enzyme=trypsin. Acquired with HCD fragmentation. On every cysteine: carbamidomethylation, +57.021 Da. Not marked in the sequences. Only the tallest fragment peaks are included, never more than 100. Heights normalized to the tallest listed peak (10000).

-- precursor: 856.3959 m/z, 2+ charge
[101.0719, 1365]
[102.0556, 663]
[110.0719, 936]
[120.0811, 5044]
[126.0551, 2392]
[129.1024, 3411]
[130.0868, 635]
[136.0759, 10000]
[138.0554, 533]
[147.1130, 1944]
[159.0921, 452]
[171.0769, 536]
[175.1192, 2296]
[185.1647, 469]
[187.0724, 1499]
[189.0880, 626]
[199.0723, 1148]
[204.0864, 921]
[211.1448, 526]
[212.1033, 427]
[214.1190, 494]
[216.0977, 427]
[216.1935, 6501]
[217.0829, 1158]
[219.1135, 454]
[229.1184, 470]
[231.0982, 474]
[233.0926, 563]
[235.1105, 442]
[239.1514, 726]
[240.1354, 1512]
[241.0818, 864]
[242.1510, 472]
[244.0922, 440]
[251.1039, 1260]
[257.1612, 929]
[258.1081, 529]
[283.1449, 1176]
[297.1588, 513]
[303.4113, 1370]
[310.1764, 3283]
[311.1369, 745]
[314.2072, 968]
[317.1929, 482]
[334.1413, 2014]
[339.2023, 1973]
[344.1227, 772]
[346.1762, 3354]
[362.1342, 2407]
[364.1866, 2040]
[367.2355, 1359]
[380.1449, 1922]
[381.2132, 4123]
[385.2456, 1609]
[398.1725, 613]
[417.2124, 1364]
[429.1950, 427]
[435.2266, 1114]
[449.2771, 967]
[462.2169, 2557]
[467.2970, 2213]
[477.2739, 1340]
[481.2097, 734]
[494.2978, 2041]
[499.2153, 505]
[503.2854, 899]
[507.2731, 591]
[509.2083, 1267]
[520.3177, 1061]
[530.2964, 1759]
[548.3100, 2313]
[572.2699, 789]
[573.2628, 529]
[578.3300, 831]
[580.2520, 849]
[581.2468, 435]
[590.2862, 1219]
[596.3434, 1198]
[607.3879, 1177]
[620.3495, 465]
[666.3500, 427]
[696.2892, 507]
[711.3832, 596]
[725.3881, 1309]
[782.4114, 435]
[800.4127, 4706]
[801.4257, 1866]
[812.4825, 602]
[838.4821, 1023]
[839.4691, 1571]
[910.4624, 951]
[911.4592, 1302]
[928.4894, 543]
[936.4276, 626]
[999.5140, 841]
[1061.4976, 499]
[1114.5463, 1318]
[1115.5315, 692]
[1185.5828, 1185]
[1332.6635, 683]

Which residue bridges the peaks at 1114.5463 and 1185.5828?
The observed gap, 71.0365, agrees with the residue mass of alanine (A), 71.0371.

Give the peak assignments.
462.2169  y4
590.2862  y5
800.4127  y7
928.4894  y8
999.5140  y9
1114.5463  y10
1185.5828  y11
1332.6635  y12
217.0829  b2
380.1449  b3
187.0724  y2-H2O
572.2699  y5-H2O
573.2628  y5-NH3
782.4114  y7-H2O
910.4624  y8-H2O
911.4592  y8-NH3
199.0723  b2-H2O
362.1342  b3-H2O
509.2083  b4-H2O
580.2520  b5-H2O
102.0556  a1
189.0880  a2
258.1081  internal ADA
297.1588  internal AQP
334.1413  internal FAD
339.2023  internal QPL
398.1725  internal SYF
467.2970  internal PLQK
596.3434  internal PLQKE
725.3881  internal PLQKEE
101.0719  imm Q
120.0811  imm F
136.0759  imm Y

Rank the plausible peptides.
1. ESYFADAQPLQKEEG: 99%

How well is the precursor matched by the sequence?
That is an error of +2.1 ppm, since the calculated m/z is 856.3941.

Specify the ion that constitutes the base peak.
The ion imm Y accounts for m/z 136.0759: the immonium ion of tyrosine.

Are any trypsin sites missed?
The chain stayed uncut after K12, which makes 1.